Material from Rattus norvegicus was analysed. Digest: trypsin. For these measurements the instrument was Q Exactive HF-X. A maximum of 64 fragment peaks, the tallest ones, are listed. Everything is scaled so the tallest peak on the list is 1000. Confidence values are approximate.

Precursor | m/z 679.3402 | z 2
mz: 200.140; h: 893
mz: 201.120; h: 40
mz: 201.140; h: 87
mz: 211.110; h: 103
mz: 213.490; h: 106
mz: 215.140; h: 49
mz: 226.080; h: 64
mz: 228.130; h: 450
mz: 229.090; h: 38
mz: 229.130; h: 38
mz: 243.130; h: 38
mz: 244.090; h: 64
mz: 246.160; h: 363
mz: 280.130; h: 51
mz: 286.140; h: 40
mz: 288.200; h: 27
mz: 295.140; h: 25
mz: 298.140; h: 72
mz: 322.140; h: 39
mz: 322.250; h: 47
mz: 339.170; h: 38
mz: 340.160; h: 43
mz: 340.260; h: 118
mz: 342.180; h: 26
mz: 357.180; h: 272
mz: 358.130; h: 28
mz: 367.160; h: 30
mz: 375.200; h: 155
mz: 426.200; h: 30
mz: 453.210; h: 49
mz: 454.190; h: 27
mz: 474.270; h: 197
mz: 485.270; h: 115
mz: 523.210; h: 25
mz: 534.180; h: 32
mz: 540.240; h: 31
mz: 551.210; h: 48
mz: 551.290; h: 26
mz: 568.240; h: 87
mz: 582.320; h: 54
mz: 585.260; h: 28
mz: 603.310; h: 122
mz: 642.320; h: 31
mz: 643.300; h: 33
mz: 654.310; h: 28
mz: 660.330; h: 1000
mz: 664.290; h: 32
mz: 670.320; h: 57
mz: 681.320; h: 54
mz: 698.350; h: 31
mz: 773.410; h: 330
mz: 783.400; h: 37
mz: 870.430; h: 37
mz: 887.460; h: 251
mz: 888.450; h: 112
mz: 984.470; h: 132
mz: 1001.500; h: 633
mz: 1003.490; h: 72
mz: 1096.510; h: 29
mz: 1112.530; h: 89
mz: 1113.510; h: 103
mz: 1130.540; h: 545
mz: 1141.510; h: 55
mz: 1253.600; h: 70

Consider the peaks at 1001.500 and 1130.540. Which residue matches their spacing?
The separation is 129.040, consistent with glutamate (E) at residue mass 129.043.

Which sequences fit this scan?
NLENNLGEVEAR (very high)

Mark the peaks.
[(660.330, "y_6"), (200.140, "a_2"), (1001.500, "y_9"), (1130.540, "y_10"), (228.130, "b_2"), (246.160, "y_2"), (773.410, "y_7"), (357.180, "b_3"), (887.460, "y_8"), (474.270, "y_4"), (375.200, "y_3"), (984.470, "y_9-NH3"), (603.310, "y_5"), (211.110, "b_2-NH3"), (1113.510, "y_10-NH3"), (1112.530, "b_10"), (568.240, "b_5-NH3"), (681.320, "b_6-NH3"), (453.210, "b_4-H2O"), (286.140, "internal GEV"), (229.130, "y_2-NH3"), (339.170, "b_3-H2O"), (870.430, "y_8-NH3"), (643.300, "y_6-NH3"), (642.320, "y_6-H2O"), (698.350, "b_6"), (585.260, "b_5"), (454.190, "b_4-NH3"), (342.180, "internal NNL")]

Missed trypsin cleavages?
No missed cleavages.

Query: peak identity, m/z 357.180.
At m/z 357.180: b_3, corresponding to the first 3 residues (NLE), charge 1+.

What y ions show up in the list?
y2, y3, y4, y5, y6, y7, y8, y9 and y10.